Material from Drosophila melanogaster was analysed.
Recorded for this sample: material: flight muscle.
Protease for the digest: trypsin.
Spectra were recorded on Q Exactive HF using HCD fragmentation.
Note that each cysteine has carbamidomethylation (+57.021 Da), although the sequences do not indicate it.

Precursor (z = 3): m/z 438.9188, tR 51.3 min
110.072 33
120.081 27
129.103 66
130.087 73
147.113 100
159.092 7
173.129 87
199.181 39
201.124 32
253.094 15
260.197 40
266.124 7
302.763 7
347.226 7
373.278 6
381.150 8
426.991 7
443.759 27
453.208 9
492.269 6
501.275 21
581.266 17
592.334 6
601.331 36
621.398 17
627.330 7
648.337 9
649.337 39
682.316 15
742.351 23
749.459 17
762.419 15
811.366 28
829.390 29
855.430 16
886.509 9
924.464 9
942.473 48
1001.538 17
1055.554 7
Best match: ISLDHQTFLIK (99%)
Chemical formula: C61H99N15O17
Monoisotopic mass: 1313.7343 Da
Precursor mass error: +0.2 ppm
Explained intensity: 73%
Bonds covered: 9 of 10
Source protein: Apolipophorins (apolpp, Q9V496)
Residues: 1160-1170
Measured neutral mass: 1313.735 Da
Peak annotations: 110.072 imm H; 120.081 imm F; 129.103 y1-18; 130.087 y1-17; 147.113 y1; 173.129 a2; 201.124 b2; 253.094 internal DH; 260.197 y2; 266.124 internal HQ; 373.278 y3; 381.150 internal DHQ; 443.759 y7^2; 453.208 internal SLDH; 492.269 y8-18^2; 501.275 y8^2; 592.334 y10-18^2; 601.331 y10^2; 621.398 y5; 749.459 y6; 886.509 y7; 924.464 b8-18; 942.473 b8; 1001.538 y8; 1055.554 b9